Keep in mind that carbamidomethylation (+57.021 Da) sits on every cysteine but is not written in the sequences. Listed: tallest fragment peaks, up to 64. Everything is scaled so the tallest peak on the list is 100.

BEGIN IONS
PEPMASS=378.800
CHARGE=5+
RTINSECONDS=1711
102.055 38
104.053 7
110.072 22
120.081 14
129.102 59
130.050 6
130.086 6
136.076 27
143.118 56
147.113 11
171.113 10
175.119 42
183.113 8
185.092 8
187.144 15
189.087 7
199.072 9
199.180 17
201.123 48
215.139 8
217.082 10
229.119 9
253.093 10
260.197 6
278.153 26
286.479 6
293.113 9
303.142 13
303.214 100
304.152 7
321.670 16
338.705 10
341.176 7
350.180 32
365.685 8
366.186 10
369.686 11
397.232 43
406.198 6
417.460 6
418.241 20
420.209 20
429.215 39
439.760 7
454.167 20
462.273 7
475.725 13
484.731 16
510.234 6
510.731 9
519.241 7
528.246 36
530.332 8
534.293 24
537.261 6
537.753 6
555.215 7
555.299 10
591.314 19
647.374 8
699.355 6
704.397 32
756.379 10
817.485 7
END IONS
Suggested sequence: GLKYELISETGGSHDKR 0.99
Calculated mass: 1888.9643 Da | Explained intensity: 67% | Measured neutral mass: 1888.964 Da
Fragment assignments:
102.055 → immonium E
110.072 → immonium H
136.076 → immonium Y
143.118 → a2+
171.113 → b2+
175.119 → y1+
183.113 → int(IS-H2O)
189.087 → int(SE-CO)
199.072 → int(SE-H2O)
201.123 → int(IS)
217.082 → int(SE)
253.093 → int(HD)
278.153 → y4++
286.479 → y8+++
293.113 → int(YE)
303.214 → y2+
321.670 → y5++
341.176 → y6-H2O++
350.180 → y6++
369.686 → y7-H2O++
406.198 → int(YEL)
418.241 → y3+
420.209 → y8-H2O++
429.215 → y8++
462.273 → b4+
484.731 → y9-H2O++
528.246 → y10-H2O++
534.293 → int(LKYE)
555.299 → y4+
591.314 → b5+
699.355 → y6+
704.397 → b6+
756.379 → y7+
817.485 → b7+

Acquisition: The biological source of the sample is Homo sapiens. Recorded for this sample: strain: HEK293T; medium: DMEM with 10% fetal calf serum and 2 mM glutamine; method: Q Exactive, HCD, label-free. The peptides come from proteins digested with trypsin. Method used for fragmentation: HCD.